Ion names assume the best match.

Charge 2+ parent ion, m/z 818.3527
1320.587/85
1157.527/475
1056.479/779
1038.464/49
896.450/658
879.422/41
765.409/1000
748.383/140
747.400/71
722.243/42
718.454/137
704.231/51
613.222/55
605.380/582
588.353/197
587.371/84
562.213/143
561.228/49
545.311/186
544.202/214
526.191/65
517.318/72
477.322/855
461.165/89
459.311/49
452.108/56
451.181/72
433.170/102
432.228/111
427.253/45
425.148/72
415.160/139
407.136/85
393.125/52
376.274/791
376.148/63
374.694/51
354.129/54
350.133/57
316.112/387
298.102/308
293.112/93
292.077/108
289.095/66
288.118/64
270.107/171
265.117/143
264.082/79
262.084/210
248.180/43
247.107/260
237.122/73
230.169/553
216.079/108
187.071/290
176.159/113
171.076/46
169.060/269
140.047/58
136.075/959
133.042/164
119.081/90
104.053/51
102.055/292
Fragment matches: y4 at 765.409, imm Y at 136.075, y2 at 477.322, y1 at 376.274, y6 at 1056.479, y5 at 896.450, y3 at 605.380, whole tag at 230.169, y7 at 1157.527, b3 at 316.112, b3-H2O at 298.102, a1 at 102.055, b2 at 187.071, b2-H2O at 169.060, YT-H2O internal at 247.107, TC(cam) internal at 262.084, y3-NH3 at 588.353, imm C(cam) at 133.042, YT internal at 265.117, b5-H2O at 562.213, y4-NH3 at 748.383, C(cam)M internal at 292.077, EY internal at 293.112, b4-H2O at 461.165, y8 at 1320.587, YTC(cam)-H2O internal at 407.136, y3-H2O at 587.371, C(cam)M-CO internal at 264.082, YT-CO internal at 237.122, GEYT internal at 451.181, YTC(cam) internal at 425.148, y4-H2O at 747.400, C(cam)Q internal at 289.095, a3 at 288.118, GEY internal at 350.133, C(cam)MC(cam) internal at 452.108, TC(cam)M internal at 393.125, imm M at 104.053, y6-H2O at 1038.464, y2-H2O at 459.311, b6-H2O at 722.243, y5-NH3 at 879.422
Putative IDs: {"EGEYTC(cam)MC(cam)QTK(tmt)": "confident, 99%"}
Mods: carbamidomethylation on C6, carbamidomethylation on C8 and a TMT 6/10/11-plex tag on K11 | Formula: C63[13C]4H107N16[15N]O24S3 | Error: -2.0 ppm | Bond coverage: 9 of 10 | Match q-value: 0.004 | Species: Nematostella vectensis

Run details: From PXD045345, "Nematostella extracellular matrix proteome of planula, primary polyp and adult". Sampled organism(s): Nematostella vectensis. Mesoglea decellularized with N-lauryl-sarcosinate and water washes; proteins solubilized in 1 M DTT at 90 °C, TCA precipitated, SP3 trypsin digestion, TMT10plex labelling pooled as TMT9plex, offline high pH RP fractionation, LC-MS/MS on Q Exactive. The sample: material: decellularized mesoglea (extracellular matrix). The sample was digested using trypsin. Spectra from Q Exactive.